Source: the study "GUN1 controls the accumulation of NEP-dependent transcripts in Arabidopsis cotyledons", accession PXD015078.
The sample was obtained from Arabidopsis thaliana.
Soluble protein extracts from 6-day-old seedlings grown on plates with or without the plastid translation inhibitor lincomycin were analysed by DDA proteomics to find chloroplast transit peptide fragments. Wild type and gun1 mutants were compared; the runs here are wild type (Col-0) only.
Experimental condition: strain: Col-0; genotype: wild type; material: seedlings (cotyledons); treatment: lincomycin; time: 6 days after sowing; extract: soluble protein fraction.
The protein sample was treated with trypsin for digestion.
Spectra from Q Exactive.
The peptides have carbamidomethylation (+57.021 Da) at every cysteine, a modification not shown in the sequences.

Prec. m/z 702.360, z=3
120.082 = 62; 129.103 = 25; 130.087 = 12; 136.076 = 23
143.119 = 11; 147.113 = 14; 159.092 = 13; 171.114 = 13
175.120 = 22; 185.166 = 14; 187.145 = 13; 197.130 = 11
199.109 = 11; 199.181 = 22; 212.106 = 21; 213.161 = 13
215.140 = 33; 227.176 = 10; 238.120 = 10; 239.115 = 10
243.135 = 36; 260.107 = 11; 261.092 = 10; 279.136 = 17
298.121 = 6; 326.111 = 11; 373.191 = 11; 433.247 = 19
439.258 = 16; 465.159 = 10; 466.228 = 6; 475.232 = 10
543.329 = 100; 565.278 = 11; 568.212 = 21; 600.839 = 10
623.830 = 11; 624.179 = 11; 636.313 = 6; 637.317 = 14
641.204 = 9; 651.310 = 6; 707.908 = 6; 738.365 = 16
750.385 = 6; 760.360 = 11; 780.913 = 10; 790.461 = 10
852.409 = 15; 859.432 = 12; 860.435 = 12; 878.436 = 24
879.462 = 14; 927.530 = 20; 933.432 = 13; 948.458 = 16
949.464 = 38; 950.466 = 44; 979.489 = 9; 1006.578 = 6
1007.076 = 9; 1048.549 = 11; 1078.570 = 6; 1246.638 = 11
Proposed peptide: VCLLGCGVPTGLGAVW(diox)NTAK
Probability correct: 90%
Mods: dioxidation on W16 | Chemical formula: C91H149N25O28S2 | Backbone bonds with an ion: 10 of 19 | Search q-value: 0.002 | Precursor neutral mass: 2104.058 Da | Stretches of unproven order: V1-C2, L4-G7, P9-T10, G11-L12, G13-A14, N17-A19
Identified fragments:
120.082 = 62 (?); 129.103 = 25 (y1-H2O); 130.087 = 12 (y1-NH3); 136.076 = 23 (?)
143.119 = 11 (?); 147.113 = 14 (y1); 159.092 = 13 (Imm-W); 171.114 = 13 (?)
175.120 = 22 (?); 185.166 = 14 (?); 187.145 = 13 (?); 197.130 = 11 (?)
199.109 = 11 (?); 199.181 = 22 (?); 212.106 = 21 (?); 213.161 = 13 (?)
215.140 = 33 (?); 227.176 = 10 (?); 238.120 = 10 (?); 239.115 = 10 (?)
243.135 = 36 (?); 260.107 = 11 (b2); 261.092 = 10 (?); 279.136 = 17 (?)
298.121 = 6 (?); 326.111 = 11 (?); 373.191 = 11 (b3); 433.247 = 19 (y4)
439.258 = 16 (?); 465.159 = 10 (?); 466.228 = 6 (?); 475.232 = 10 (?)
543.329 = 100 (?); 565.278 = 11 (?); 568.212 = 21 (?); 600.839 = 10 (?)
623.830 = 11 (y12(2+)); 624.179 = 11 (?); 636.313 = 6 (?); 637.317 = 14 (?)
641.204 = 9 (?); 651.310 = 6 (y5); 707.908 = 6 (?); 738.365 = 16 (?)
750.385 = 6 (y6); 760.360 = 11 (b7); 780.913 = 10 (?); 790.461 = 10 (?)
852.409 = 15 (?); 859.432 = 12 (b8); 860.435 = 12 (y8-H2O); 878.436 = 24 (y8)
879.462 = 14 (?); 927.530 = 20 (?); 933.432 = 13 (?); 948.458 = 16 (?)
949.464 = 38 (?); 950.466 = 44 (?); 979.489 = 9 (?); 1006.578 = 6 (?)
1007.076 = 9 (?); 1048.549 = 11 (y10); 1078.570 = 6 (?); 1246.638 = 11 (y12)